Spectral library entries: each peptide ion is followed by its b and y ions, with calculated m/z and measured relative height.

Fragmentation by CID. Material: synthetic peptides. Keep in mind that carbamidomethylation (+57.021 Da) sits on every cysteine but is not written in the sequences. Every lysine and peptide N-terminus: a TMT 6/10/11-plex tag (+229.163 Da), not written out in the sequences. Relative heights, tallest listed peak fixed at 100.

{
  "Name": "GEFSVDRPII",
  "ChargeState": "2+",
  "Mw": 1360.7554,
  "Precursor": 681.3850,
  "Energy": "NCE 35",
  "peak_list": [[864.430,100.0,"b6"],[510.769,88.9,"b7(2+)"],[498.340,70.4,"y4"],[615.838,70.4,"b9(2+)"],[650.335,24.7,"b4"],[749.403,18.5,"b5"],[946.536,18.5,"y8"],[416.234,16.1,"b2"],[563.303,8.6,"b3"],[799.467,7.4,"y7"],[473.771,6.2,"y8(2+)"],[1020.531,6.2,"b7"],[342.239,4.9,"y3"],[559.296,4.9,"b8(2+)"],[613.367,3.7,"y5"],[712.435,3.7,"y6"],[1075.578,3.7,"y9"],[287.192,2.5,"b1"],[538.293,1.2,"y9(2+)"]]
}

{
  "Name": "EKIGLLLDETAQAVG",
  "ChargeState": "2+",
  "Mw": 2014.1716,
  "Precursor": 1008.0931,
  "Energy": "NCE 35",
  "peak_list": [[921.043,100.0,"b13(2+)"],[885.524,81.0,"b12(2+)"],[970.577,55.0,"b14(2+)"],[670.931,30.0,"b8(2+)"],[821.495,21.0,"b11(2+)"],[829.555,19.0,"b3"],[785.976,15.0,"b10(2+)"],[735.453,12.0,"b9(2+)"],[1340.855,8.0,"b8"],[1112.744,6.0,"b6"],[1225.828,6.0,"b7"],[886.576,5.0,"b4"],[613.418,4.0,"b7(2+)"],[1641.983,4.0,"b11"],[1469.898,3.0,"b9"],[716.471,2.0,"b2"],[1570.946,2.0,"b10"],[828.990,1.0,"y14(2+)"]]
}

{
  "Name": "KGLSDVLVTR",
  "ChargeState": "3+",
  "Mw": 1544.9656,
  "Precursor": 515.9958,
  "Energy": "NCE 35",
  "peak_list": [[480.300,100.0,"b5(2+)"],[586.376,67.0,"b7(2+)"],[587.428,39.0,"b1"],[529.834,38.0,"b6(2+)"],[635.910,34.0,"b8(2+)"],[686.434,13.0,"b9(2+)"],[379.270,10.0,"b3(2+)"],[422.786,9.0,"b4(2+)"],[789.446,8.0,"y7"],[488.319,7.0,"y4"],[959.593,6.0,"b5"],[175.119,5.0,"y1"],[322.728,4.0,"b2(2+)"],[702.414,4.0,"y6"],[294.218,3.0,"b1(2+)"],[375.235,2.0,"y3"],[902.531,1.0,"y8"]]
}

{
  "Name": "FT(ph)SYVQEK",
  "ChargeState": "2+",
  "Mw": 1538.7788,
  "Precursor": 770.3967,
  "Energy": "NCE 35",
  "peak_list": [[982.541,100.0,"y6"],[732.445,17.0,"y4"],[633.377,15.0,"y3"],[376.276,14.0,"y1"],[895.509,13.0,"y5"],[558.253,11.0,"b2"],[907.416,10.0,"b5"],[377.239,8.0,"b1"],[505.318,7.0,"y2"],[1164.518,7.0,"b7"],[1035.475,5.0,"b6"],[808.348,4.0,"b4"],[645.285,2.0,"b3"],[1163.555,2.0,"y7"]]
}

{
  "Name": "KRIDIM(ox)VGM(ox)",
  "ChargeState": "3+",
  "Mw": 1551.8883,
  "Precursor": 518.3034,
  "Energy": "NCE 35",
  "peak_list": [[486.324,100.0,"b4(2+)"],[694.428,81.0,"b8(2+)"],[616.383,49.0,"b6(2+)"],[665.918,44.0,"b7(2+)"],[469.179,22.0,"y4"],[223.075,15.0,"y2"],[166.053,12.0,"y1"],[542.866,10.0,"b5(2+)"],[322.143,9.0,"y3"],[582.263,7.0,"y5"],[483.741,3.0,"y8(2+)"],[372.268,2.0,"b2(2+)"],[428.810,2.0,"b3(2+)"],[697.290,1.0,"y6"]]
}

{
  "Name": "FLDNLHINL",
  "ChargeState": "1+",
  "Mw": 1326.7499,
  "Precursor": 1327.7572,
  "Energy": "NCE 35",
  "peak_list": [[969.536,100.0,"b6"],[832.477,65.7,"b5"],[605.350,60.0,"b3"],[1082.620,60.0,"b7"],[719.393,42.8,"b4"],[1196.662,20.0,"b8"],[723.415,11.4,"y6"],[951.526,8.6,"y8"],[490.323,5.7,"b2"],[377.239,2.9,"b1"],[496.288,2.9,"y4"],[838.442,2.9,"y7"]]
}

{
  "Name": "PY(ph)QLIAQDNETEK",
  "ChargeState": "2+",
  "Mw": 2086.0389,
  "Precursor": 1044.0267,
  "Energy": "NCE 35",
  "peak_list": [[995.516,100.0,"b6"],[964.478,40.0,"y6"],[849.452,39.0,"y5"],[1163.574,36.0,"y8"],[1238.602,35.0,"b8"],[924.479,34.0,"b5"],[811.395,17.0,"b4"],[1276.658,13.0,"y9"],[1123.575,12.0,"b7"],[376.276,11.0,"y1"],[606.366,10.0,"y3"],[698.311,8.0,"b3"],[1092.537,8.0,"y7"],[1481.688,7.0,"b10"],[546.772,5.0,"y7(2+)"],[1389.742,5.0,"y10"],[505.318,4.0,"y2"],[735.409,4.0,"y4"],[1582.735,4.0,"b11"],[1711.778,4.0,"b12"],[1352.645,3.0,"b9"],[570.253,2.0,"b2"],[638.833,2.0,"y9(2+)"],[1517.801,2.0,"y11"],[1760.831,2.0,"y12"],[880.919,1.0,"y12(2+)"]]
}

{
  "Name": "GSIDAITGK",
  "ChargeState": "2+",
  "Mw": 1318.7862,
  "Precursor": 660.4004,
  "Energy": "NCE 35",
  "peak_list": [[602.335,100.0,"b4"],[718.466,85.0,"y5"],[534.345,34.0,"y3"],[786.456,22.0,"b6"],[673.372,20.0,"b5"],[833.493,20.0,"y6"],[647.429,16.0,"y4"],[433.297,15.0,"y2"],[374.224,12.0,"b2"],[487.308,12.0,"b3"],[376.276,10.0,"y1"],[887.504,8.0,"b7"],[946.577,6.0,"y7"],[473.792,5.0,"y7(2+)"],[944.525,5.0,"b8"],[1033.609,4.0,"y8"],[287.192,3.0,"b1"]]
}

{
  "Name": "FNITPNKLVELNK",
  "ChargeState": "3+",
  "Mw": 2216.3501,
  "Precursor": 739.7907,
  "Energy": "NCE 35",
  "peak_list": [[807.985,100.0,"b10(2+)"],[756.979,35.0,"y9(2+)"],[603.403,33.0,"y3"],[705.413,27.0,"b4"],[921.067,25.0,"y12(2+)"],[604.366,24.0,"b3"],[831.514,24.0,"y5"],[864.527,23.0,"b11(2+)"],[732.445,21.0,"y4"],[491.282,20.0,"b2"],[490.319,18.0,"y2"],[944.598,12.0,"y6"],[377.239,11.0,"b1"],[376.276,10.0,"y1"],[916.509,3.0,"b6"],[1512.951,3.0,"y9"],[708.453,2.0,"y8(2+)"]]
}

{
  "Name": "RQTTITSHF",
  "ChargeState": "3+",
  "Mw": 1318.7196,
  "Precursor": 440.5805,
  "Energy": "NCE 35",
  "peak_list": [[509.298,100.0,"b7(2+)"],[386.271,49.0,"b1"],[577.828,39.0,"b8(2+)"],[465.782,20.0,"b6(2+)"],[166.086,9.0,"y1"],[491.225,6.0,"y4"],[303.145,4.0,"y2"],[415.258,3.0,"b5(2+)"],[358.716,2.0,"b4(2+)"],[604.309,2.0,"y5"],[1017.589,2.0,"b7"],[193.639,1.0,"b1(2+)"],[257.669,1.0,"b2(2+)"],[390.177,1.0,"y3"]]
}

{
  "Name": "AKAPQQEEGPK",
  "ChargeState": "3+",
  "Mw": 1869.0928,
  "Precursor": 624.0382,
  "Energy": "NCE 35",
  "peak_list": [[606.361,100.0,"b7(2+)"],[670.882,41.0,"b8(2+)"],[530.350,37.0,"y3"],[541.840,32.0,"b6(2+)"],[477.810,30.0,"b5(2+)"],[473.328,26.0,"y2"],[659.393,23.0,"y4"],[699.393,19.0,"b9(2+)"],[376.276,17.0,"y1"],[785.454,17.0,"y10(2+)"],[788.435,16.0,"y5"],[571.306,13.0,"y8(2+)"],[729.502,13.0,"b3"],[1141.605,10.0,"y8"],[365.255,9.0,"b3(2+)"],[916.494,8.0,"y6"],[330.200,7.0,"y4(2+)"],[658.465,7.0,"b2"],[606.825,6.0,"y9(2+)"],[954.614,6.0,"b5"],[301.207,5.0,"b1"],[747.919,4.0,"b10(2+)"],[413.781,3.0,"b4(2+)"],[1082.672,3.0,"b6"],[1212.642,3.0,"y9"],[1044.552,2.0,"y7"],[1340.757,2.0,"b8"],[1397.779,2.0,"b9"],[522.780,1.0,"y7(2+)"]]
}